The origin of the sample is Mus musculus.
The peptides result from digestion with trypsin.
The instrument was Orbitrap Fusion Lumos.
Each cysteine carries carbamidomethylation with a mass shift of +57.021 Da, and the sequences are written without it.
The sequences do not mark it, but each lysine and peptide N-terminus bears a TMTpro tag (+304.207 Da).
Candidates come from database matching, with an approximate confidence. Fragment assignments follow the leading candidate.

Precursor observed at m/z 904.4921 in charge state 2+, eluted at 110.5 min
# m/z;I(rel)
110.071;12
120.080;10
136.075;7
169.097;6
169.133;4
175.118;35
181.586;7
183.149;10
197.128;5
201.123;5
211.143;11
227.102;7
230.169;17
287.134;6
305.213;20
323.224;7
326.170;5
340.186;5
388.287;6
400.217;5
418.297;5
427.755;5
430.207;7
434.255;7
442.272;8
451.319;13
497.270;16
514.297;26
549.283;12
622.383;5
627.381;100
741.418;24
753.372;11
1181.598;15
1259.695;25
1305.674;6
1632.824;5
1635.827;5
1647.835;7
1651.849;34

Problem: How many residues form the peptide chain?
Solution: The peptide has 13 residues.

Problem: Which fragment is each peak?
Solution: 175.118 [y1+ +R], 514.297 [y4+ +PLE], 627.381 [y5+ +I], 1259.695 [y11+], 434.255 [b1+ +E], 549.283 [b2+ +D], 753.372 [b4+ +FG], 1181.598 [b8+], 287.134 [y2-NH3+], 400.217 [y3-NH3+], 497.270 [y4-NH3+], 183.149 [internal IP-CO], 201.123 [internal LS], 211.143 [internal IP], 326.170 [internal DIP], 340.186 [internal PLE], 120.080 [immonium F], 305.213 [intact tag]

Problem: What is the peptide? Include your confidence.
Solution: EDFGLSIDIPLER
P(correct): 99%

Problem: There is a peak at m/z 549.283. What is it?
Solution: m/z 549.283 = b2+; the first 2 residues (ED), charge 1+.

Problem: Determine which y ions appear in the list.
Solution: y1, y4, y5 and y11.